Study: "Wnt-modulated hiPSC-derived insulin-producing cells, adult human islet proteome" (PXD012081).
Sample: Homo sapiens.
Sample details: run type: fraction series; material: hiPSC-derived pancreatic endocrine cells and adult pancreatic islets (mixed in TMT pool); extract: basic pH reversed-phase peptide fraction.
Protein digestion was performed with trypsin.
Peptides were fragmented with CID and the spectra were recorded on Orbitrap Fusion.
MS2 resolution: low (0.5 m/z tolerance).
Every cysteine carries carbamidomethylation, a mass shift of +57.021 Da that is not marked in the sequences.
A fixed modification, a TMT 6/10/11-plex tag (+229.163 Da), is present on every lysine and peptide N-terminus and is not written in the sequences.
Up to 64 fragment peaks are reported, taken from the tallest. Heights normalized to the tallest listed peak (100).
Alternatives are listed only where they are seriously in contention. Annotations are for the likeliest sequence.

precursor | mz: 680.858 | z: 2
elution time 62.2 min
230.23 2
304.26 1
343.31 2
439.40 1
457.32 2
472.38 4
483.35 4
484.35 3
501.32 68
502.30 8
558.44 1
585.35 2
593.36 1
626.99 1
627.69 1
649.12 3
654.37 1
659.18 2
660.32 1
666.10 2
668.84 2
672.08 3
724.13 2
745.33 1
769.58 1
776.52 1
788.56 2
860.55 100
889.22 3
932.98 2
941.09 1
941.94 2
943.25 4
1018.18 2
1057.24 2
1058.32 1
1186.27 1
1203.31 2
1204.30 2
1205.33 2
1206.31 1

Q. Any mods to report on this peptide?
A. None.

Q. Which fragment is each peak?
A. 501.32 [y4], 472.38 [b2 +LE], 585.35 [b3 +L], 860.55 [b5 +CD], 483.35 [y4-H2O], 672.08 [precursor-H2O²⁺], 502.30 [y4 iso1]

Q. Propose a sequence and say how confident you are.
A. LELCDPTQR
Match confidence: confident